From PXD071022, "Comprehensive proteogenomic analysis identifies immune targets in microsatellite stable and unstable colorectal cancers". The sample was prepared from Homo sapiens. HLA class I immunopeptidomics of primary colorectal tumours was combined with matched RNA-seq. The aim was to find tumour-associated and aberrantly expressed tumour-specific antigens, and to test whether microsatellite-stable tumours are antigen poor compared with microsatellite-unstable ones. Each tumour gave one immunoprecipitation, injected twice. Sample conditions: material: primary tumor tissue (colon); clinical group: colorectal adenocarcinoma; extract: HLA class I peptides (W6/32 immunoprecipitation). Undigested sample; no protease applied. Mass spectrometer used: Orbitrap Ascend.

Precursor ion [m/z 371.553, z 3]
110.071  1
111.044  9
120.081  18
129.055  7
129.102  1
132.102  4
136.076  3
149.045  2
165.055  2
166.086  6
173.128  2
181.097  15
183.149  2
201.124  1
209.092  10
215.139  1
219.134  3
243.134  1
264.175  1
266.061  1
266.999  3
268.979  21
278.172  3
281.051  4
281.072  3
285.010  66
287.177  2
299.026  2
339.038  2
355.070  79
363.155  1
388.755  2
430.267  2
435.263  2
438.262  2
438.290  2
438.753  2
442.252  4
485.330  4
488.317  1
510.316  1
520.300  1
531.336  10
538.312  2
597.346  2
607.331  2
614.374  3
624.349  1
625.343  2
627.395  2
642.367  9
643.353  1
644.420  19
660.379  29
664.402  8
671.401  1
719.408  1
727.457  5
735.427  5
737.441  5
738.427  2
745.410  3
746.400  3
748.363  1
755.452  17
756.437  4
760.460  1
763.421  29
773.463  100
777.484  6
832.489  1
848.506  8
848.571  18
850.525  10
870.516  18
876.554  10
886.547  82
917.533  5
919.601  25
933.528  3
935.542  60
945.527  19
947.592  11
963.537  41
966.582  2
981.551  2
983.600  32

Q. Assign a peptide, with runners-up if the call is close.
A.
  EPLERRLSL [0.99]

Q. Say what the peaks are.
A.
132.102,y1+
219.134,y2+
488.317,y4+
644.420,y5+
773.463,y6+
886.547,y7+
983.600,y8+
981.551,b8+
201.124,y2-H2O+
627.395,y5-NH3+
755.452,y6-H2O+
756.437,y6-NH3+
435.263,y7-NH3++
966.582,y8-NH3+
209.092,b2-H2O+
763.421,b6-H2O+
438.753,b7-H2O++
963.537,b8-H2O+
442.252,int. ERR

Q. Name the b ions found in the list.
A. b8.

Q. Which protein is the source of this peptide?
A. Cystic fibrosis transmembrane conductance regulator (CFTR, P13569), residues 730 to 738.

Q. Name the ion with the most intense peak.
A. m/z 773.463, ion y6+, the last 6 residues (ERRLSL), charge 1+.